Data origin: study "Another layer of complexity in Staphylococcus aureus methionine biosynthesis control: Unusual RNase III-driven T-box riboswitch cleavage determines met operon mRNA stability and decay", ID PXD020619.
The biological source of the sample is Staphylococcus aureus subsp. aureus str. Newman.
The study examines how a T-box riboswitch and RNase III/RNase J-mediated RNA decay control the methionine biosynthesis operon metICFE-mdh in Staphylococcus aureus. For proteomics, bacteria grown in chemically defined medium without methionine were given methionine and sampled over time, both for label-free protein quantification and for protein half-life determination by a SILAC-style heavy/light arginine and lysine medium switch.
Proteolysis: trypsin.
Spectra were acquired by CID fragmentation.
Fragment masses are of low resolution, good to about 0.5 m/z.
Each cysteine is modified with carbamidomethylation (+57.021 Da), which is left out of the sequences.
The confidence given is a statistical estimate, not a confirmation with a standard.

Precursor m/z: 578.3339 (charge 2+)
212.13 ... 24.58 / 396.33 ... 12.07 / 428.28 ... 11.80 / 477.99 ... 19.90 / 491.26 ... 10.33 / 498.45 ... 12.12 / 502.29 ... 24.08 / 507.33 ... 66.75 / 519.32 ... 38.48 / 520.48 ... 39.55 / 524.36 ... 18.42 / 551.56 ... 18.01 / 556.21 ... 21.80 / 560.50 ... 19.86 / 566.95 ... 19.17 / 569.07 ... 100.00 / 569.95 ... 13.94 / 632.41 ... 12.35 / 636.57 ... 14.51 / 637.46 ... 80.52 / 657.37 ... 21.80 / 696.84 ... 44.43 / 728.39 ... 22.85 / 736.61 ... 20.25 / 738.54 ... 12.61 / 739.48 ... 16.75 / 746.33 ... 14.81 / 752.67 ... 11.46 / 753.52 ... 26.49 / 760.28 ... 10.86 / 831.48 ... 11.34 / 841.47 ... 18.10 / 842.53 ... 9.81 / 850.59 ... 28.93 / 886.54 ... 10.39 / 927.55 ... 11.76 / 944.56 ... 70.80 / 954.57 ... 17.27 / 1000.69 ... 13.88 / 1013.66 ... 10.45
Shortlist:
1) AAYNVIQAIGK(+8.01) (99%)
PTMs: a heavy SILAC label on K11 | Precursor error: -0.6 ppm | Bond coverage: 8 of 10 | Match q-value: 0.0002 | Residues the ladder does not order: G10-K11
Annotated peaks:
212.13 ... 24.58 (y2) / 396.33 ... 12.07 (y4) / 428.28 ... 11.80 (?) / 477.99 ... 19.90 (?) / 491.26 ... 10.33 (a5) / 498.45 ... 12.12 (?) / 502.29 ... 24.08 (b5-NH3) / 507.33 ... 66.75 (y9^2) / 519.32 ... 38.48 (b5) / 520.48 ... 39.55 (?) / 524.36 ... 18.42 (y5) / 551.56 ... 18.01 (?) / 556.21 ... 21.80 (?) / 560.50 ... 19.86 (?) / 566.95 ... 19.17 (?) / 569.07 ... 100.00 (prec-H2O^2) / 569.95 ... 13.94 (?) / 632.41 ... 12.35 (b6) / 636.57 ... 14.51 (?) / 637.46 ... 80.52 (y6) / 657.37 ... 21.80 (?) / 696.84 ... 44.43 (?) / 728.39 ... 22.85 (?) / 736.61 ... 20.25 (y7) / 738.54 ... 12.61 (?) / 739.48 ... 16.75 (?) / 746.33 ... 14.81 (?) / 752.67 ... 11.46 (?) / 753.52 ... 26.49 (?) / 760.28 ... 10.86 (?) / 831.48 ... 11.34 (b8) / 841.47 ... 18.10 (?) / 842.53 ... 9.81 (?) / 850.59 ... 28.93 (y8) / 886.54 ... 10.39 (?) / 927.55 ... 11.76 (b9-NH3) / 944.56 ... 70.80 (b9) / 954.57 ... 17.27 (?) / 1000.69 ... 13.88 (?) / 1013.66 ... 10.45 (y9)